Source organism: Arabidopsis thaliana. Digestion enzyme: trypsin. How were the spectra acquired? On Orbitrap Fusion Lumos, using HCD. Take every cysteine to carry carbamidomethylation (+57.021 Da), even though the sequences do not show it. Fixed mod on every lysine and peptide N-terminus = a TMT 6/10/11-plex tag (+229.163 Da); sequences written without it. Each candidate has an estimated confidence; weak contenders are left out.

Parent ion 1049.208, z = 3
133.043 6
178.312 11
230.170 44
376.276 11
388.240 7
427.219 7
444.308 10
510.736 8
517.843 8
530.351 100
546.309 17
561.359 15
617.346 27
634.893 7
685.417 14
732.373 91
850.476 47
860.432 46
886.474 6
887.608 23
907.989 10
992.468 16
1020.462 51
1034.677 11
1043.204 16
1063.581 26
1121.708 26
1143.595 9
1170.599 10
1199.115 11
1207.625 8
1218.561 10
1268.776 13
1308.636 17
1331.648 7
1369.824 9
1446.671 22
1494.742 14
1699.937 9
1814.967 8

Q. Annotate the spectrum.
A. 376.276 (y1 +K), 530.351 (y3 +PG), 887.608 (y4 +K), 444.308 (y4++), 1034.677 (y5 +F), 517.843 (y5++), 1121.708 (y6 +S), 561.359 (y6++), 1268.776 (y7 +F), 634.893 (y7++), 1369.824 (y8 +T), 685.417 (y8++), 1699.937 (y12), 850.476 (y12++), 1814.967 (y13 +D), 907.989 (y13++), 1063.581 (y16++ +PTI), 1143.595 (y17++ +C), 1207.625 (y18++ +Q), 388.240 (b2 +GT), 546.309 (b4 +GT), 617.346 (b5 +A), 732.373 (b6 +N[Deamidated]), 860.432 (b7 +Q), 1020.462 (b8 +C), 1218.561 (b10 +PT), 1331.648 (b11 +I), 1446.671 (b12 +D), 1308.636 (b21++), 1199.115 (y18-NH3++), 992.468 (a8), 1043.204 (parent-H2O+++), 427.219 (PTID internal), 133.043 (immonium C(cam)), 230.170 (tag ion)

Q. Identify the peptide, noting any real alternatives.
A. GTGTAN[Deamidated]QCPTIDGGSETFSFKPGK
Reliability: confident

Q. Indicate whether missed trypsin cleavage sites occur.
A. No.

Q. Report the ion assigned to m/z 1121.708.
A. m/z 1121.708, ion y6, the last 6 residues (SFKPGK), charge 1+.

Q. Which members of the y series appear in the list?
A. y1, y3, y4, y5, y6, y7, y8, y12, y13, y16, y17 and y18.

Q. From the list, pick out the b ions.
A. b2, b4, b5, b6, b7, b8, b10, b11, b12 and b21.